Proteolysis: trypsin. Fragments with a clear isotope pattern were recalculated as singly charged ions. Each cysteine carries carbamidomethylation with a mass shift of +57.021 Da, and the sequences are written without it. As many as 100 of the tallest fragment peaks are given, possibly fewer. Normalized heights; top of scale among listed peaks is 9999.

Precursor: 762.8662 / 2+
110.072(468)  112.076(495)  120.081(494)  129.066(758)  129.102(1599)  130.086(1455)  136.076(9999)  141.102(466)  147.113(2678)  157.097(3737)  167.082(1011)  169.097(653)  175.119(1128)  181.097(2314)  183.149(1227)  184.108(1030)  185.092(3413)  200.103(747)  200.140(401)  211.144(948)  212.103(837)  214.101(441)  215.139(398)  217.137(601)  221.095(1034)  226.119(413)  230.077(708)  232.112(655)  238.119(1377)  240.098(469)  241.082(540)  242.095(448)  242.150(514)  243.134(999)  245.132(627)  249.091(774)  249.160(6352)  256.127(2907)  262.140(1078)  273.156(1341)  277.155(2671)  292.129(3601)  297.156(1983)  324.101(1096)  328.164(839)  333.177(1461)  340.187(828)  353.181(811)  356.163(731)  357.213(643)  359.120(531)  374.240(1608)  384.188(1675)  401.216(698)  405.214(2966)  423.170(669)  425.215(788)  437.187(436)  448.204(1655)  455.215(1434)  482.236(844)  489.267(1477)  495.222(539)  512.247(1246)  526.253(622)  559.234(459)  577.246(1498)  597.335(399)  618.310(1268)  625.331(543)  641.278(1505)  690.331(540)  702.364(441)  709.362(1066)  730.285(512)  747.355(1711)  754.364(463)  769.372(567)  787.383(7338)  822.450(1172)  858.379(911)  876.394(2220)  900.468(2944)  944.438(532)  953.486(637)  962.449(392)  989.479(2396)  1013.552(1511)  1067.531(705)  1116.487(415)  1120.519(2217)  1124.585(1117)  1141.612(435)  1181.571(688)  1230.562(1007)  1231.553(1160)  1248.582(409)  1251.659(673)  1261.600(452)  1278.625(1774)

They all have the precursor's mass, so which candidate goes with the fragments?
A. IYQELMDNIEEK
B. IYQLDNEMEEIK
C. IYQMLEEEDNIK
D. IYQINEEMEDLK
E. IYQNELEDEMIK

IYQMLEEEDNIK (C). Series b and y, matched ions: 6 for A, 7 for B, 11 for C, 5 for D and 5 for E.

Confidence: 99%
Peak annotations: 147.113 y_1, 374.240 y_3, 489.267 y_4, 618.310 y_5, 747.355 y_6, 876.394 y_7, 989.479 y_8, 1120.519 y_9, 1248.582 y_10, 277.155 b_2, 405.214 b_3, 129.102 y_1-H2O, 130.086 y_1-NH3, 357.213 y_3-NH3, 858.379 y_7-H2O, 1230.562 y_10-H2O, 1231.553 y_10-NH3, 249.160 a_2, 359.120 internal EDN, 423.170 internal YQM, 136.076 imm Y